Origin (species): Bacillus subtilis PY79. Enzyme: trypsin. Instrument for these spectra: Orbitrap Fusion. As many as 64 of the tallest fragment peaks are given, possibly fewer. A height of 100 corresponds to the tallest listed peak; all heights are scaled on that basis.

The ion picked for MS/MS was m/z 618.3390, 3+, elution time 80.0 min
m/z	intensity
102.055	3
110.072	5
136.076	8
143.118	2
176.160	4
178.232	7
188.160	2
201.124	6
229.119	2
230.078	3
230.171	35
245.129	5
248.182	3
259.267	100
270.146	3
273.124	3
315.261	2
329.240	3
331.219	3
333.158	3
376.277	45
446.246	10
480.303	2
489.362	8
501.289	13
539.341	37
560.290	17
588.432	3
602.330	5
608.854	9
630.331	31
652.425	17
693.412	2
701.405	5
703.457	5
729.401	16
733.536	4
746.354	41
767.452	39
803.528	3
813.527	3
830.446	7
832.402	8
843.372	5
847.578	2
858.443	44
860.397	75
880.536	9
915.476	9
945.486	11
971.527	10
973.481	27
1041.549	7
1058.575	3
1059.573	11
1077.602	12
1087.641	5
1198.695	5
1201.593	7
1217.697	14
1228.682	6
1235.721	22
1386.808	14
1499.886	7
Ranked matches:
- [+229.1629]-TDNADNLIDLYK[+229.1629] - near certain
Modifications: a TMT 6/10/11-plex tag on the N-terminus and a TMT 6/10/11-plex tag on K12
Chemical formula: C76[13C]8H135N17[15N]2O27
Mass error: -1.7 ppm
Explained intensity: 48%
Bonds covered: 10 of 11
Protein: Glutamyl-tRNA(Gln) amidotransferase subunit A (gatA, O06491)
Interpreted peaks:
102.055	3	?
110.072	5	?
136.076	8	Imm-Y
143.118	2	?
176.160	4	?
178.232	7	?
188.160	2	?
201.124	6	internal ID-CO
229.119	2	internal ID
230.078	3	internal DN
230.171	35	tag ion
245.129	5	?
248.182	3	?
259.267	100	?
270.146	3	?
273.124	3	?
315.261	2	?
329.240	3	?
331.219	3	b1
333.158	3	?
376.277	45	y1
446.246	10	b2
480.303	2	?
489.362	8	?
501.289	13	?
539.341	37	y2
560.290	17	b3
588.432	3	?
602.330	5	?
608.854	9	?
630.331	31	?
652.425	17	y3
693.412	2	?
701.405	5	?
703.457	5	?
729.401	16	?
733.536	4	?
746.354	41	b5
767.452	39	y4
803.528	3	?
813.527	3	?
830.446	7	?
832.402	8	a6
843.372	5	b6-NH3
847.578	2	?
858.443	44	?
860.397	75	b6
880.536	9	y5
915.476	9	?
945.486	11	a7
971.527	10	?
973.481	27	b7
1041.549	7	?
1058.575	3	?
1059.573	11	?
1077.602	12	?
1087.641	5	?
1198.695	5	?
1201.593	7	b9
1217.697	14	?
1228.682	6	?
1235.721	22	?
1386.808	14	?
1499.886	7	?